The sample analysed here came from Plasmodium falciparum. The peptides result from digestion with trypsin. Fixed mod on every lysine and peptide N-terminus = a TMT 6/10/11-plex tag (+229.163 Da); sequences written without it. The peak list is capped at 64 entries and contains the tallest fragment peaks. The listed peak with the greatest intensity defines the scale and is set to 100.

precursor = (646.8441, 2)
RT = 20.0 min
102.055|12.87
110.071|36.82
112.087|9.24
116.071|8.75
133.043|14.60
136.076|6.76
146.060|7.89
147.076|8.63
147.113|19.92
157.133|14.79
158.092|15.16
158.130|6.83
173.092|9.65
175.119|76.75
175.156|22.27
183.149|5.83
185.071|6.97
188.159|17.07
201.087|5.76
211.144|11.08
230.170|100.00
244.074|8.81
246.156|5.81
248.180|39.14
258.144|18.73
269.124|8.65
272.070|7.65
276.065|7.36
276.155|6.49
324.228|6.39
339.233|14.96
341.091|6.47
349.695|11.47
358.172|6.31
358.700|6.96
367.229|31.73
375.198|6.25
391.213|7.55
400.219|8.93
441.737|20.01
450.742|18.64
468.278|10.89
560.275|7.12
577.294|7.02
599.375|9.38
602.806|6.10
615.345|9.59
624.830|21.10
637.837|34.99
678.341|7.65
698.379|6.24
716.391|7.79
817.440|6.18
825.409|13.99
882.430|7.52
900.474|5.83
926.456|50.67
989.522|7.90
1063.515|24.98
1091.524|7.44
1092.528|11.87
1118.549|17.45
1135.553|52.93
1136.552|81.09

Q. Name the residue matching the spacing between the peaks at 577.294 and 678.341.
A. The spacing comes out at 101.047. That corresponds to threonine (T), residue mass 101.048.

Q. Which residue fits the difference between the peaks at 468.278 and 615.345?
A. That is a gap of 147.067, so it matches phenylalanine (F) (residue mass 147.068).

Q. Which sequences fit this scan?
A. HTFTTTAER (firm, 99%)

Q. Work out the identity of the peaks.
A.
mz,ion
175.119,y1
375.198,y3
577.294,y5
678.341,y6
825.409,y7
926.456,y8
367.229,b1
468.278,b2
615.345,b3
716.391,b4
358.700,b4++
817.440,b5
989.522,b7
158.092,y1-NH3
358.172,y3-NH3
698.379,b4-H2O
349.695,b4-H2O++
400.219,b5-H2O++
900.474,b6-H2O
450.742,b6-H2O++
339.233,a1
637.837,precursor-H2O++
102.055,immonium E
110.071,immonium H
112.087,immonium R-NH3
230.170,cleaved tag